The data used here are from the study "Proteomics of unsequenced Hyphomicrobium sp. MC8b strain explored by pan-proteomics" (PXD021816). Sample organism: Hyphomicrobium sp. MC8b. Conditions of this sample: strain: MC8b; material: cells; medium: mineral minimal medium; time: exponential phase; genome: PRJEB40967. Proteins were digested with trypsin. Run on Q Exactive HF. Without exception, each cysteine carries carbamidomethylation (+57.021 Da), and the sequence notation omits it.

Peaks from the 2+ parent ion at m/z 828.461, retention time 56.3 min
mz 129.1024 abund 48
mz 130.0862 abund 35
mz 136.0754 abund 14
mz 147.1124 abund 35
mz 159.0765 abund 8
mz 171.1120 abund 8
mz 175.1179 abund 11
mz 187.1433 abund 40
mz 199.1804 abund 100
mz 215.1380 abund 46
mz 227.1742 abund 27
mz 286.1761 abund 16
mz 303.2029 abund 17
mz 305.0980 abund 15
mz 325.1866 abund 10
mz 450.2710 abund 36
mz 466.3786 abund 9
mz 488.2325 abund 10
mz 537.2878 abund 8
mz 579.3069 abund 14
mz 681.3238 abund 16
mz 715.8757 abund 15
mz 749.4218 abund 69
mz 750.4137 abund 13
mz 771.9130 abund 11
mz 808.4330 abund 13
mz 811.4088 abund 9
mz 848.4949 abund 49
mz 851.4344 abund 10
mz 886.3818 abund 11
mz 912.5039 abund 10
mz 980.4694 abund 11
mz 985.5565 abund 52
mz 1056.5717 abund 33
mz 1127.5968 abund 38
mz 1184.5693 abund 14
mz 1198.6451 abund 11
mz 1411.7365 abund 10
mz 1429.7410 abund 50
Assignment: IIGSSAAAHVGIEFGVK
Match probability: 99%
PTMs: none | Elemental formula: C75H122N20O22 | Calculated mass: 1654.9043 Da | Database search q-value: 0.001 | Neutral mass: 1654.907 Da | Stretches of unproven order: G3-S5, G11-I12, G15-V16
Explained peaks: y1-H2O (129.1024), y1-NH3 (130.0862), y1 (147.1124), internal SA (159.0765), internal IG (171.1120), a2 (199.1804), b2 (227.1742), y3-NH3 (286.1761), y3 (303.2029), y4 (450.2710), y5 (579.3069), y7 (749.4218), y16 2+ (771.9130), b9 (808.4330), y8 (848.4949), y9 (985.5565), y10 (1056.5717), y12 (1198.6451), y15-H2O (1411.7365), y15 (1429.7410)